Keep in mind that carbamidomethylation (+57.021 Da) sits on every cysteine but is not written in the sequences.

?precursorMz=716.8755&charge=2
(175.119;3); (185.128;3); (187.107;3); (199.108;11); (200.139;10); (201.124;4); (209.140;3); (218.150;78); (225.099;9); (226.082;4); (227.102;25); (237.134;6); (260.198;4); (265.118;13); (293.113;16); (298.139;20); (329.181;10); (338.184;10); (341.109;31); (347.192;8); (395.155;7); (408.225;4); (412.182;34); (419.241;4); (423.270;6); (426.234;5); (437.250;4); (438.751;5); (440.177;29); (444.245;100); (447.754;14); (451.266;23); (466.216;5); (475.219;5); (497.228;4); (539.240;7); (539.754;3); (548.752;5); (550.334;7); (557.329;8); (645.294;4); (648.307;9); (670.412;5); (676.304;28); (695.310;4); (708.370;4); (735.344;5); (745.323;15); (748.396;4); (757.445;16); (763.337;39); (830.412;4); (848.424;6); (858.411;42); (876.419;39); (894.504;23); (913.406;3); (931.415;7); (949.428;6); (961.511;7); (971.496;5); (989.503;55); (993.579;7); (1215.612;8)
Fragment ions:
  218.15 y2
  347.19 y3
  444.25 y4
  557.33 y5
  670.41 y6
  757.45 y7
  894.50 y8
  447.75 y8 2+
  993.58 y9
  226.08 b2
  341.11 b3
  440.18 b4
  539.24 b5
  676.30 b6
  763.34 b7
  876.42 b8
  989.50 b9
  200.14 y2-H2O
  201.12 y2-NH3
  329.18 y3-H2O
  426.23 y4-H2O
  438.75 y8-H2O 2+
  745.32 b7-H2O
  858.41 b8-H2O
  971.50 b9-H2O
  412.18 a4
  648.31 a6
  735.34 a7
  848.42 a8
  961.51 a9
  199.11 PE-CO internal
  209.14 VH-CO internal
  225.10 HS internal
  227.10 PE internal
  237.13 VH internal
  298.14 PEA internal
  338.18 HSL internal
  437.25 VHSL internal
  451.27 HSLI internal
Interpretation: (-17.03)-QNDVVHSLIPEAK
Assignment confidence: 0.99
Modifications: cyclisation to pyroglutamate on the N-terminus; Elemental formula: C63H101N17O21; Monoisotopic mass: 1431.7358 Da; Mass error: +0.5 ppm; Matched intensity: 85%; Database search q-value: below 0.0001; From protein: Anti-sigma factor, negative regulator of sigma24 activity (rseB, Q1LKM6); Residues: 108-120; Taxon: Cupriavidus metallidurans; Neutral mass: 1431.736 Da; Order not shown by the fragments: Q1-N2, A12-K13

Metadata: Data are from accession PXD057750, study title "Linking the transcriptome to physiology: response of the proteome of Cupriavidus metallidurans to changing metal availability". The sample comes from Cupriavidus metallidurans CH34. Conditions of this sample: medium: Tris-buffered mineral salt medium with sodium gluconate. Digested with trypsin. These are HCD spectra acquired on Orbitrap Exploris 480.